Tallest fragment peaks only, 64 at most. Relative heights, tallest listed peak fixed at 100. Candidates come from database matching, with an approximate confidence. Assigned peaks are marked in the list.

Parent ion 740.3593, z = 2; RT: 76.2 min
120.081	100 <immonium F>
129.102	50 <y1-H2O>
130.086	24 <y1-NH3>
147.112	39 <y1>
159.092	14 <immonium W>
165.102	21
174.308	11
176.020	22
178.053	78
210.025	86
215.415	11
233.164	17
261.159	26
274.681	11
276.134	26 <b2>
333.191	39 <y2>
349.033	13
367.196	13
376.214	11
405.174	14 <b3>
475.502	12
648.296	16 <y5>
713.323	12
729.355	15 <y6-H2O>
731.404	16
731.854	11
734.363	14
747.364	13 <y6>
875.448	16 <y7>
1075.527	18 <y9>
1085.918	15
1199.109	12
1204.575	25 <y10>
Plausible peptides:
1) FQEAEKVAEDWK (prob. 99%)
Mods: none; Explained intensity: 50%; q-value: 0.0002; Residues whose order the peaks leave open: F1-Q2, A4-E5, A8-D10

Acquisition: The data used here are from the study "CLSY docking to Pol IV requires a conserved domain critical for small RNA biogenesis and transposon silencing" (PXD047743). This sample is of Arabidopsis thaliana origin. Sample conditions: material: flowers, immunoprecipitated. Digest: trypsin. Data acquired on Q Exactive.